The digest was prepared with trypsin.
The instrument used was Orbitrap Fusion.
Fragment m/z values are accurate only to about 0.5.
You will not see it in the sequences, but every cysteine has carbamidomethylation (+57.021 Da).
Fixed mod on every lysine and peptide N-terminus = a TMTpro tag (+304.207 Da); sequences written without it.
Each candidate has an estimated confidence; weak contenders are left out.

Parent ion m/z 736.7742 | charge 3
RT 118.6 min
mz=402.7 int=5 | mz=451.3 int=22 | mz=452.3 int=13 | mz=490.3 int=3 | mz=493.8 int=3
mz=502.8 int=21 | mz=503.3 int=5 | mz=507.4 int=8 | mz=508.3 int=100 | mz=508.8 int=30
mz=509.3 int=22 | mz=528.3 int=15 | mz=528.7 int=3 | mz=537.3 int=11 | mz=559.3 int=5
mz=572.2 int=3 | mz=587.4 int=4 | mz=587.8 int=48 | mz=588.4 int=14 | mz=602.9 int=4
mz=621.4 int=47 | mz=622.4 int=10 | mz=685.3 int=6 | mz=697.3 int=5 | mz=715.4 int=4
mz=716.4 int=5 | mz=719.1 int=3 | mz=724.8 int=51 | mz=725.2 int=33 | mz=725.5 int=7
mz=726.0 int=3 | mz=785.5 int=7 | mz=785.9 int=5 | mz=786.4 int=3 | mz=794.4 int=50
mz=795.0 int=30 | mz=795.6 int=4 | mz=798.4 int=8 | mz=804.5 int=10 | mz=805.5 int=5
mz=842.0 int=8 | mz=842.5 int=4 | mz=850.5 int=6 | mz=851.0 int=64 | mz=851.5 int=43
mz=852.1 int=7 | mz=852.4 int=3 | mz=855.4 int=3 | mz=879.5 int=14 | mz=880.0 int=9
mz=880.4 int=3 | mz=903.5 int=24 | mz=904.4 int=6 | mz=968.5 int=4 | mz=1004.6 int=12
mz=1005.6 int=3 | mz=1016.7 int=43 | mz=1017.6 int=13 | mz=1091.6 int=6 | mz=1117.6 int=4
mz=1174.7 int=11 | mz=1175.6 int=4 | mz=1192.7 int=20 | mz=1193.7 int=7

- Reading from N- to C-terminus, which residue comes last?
  Lysine, written K.

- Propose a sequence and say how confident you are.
  EVTVAVTSTPNAILGK
Certainty: 99%
Alternatives: none

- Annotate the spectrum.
  451.3 -> y1, 490.3 -> y2-H2O, 502.8 -> b7²⁺, 508.3 -> y2, 508.8 -> y7²⁺, 537.3 -> b8-H2O²⁺, 559.3 -> y8²⁺, 587.8 -> b9-H2O²⁺, 602.9 -> y9²⁺, 621.4 -> y3, 622.4 -> y3 13C, 715.4 -> b4-H2O, 785.5 -> b13-H2O²⁺, 794.4 -> b13²⁺, 804.5 -> b5, 842.0 -> b14-H2O²⁺, 851.0 -> b14²⁺, 880.0 -> b15²⁺, 903.5 -> b6, 904.4 -> b6 13C, 1004.6 -> b7, 1005.6 -> b7 13C, 1016.7 -> y7, 1017.6 -> y7 13C, 1091.6 -> b8, 1117.6 -> y8, 1174.7 -> b9-H2O, 1175.6 -> b9-H2O 13C, 1192.7 -> b9, 1193.7 -> b9 13C

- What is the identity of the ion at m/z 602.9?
  m/z 602.9 represents y9²⁺, namely the last 9 residues (STPNAILGK), charge 2+.

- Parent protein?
  Protein-glutamine gamma-glutamyltransferase 4 (TGM4, A0A5F8AHV0), residues 100 to 115.

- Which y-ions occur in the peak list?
  y1, y2, y3, y7, y8 and y9.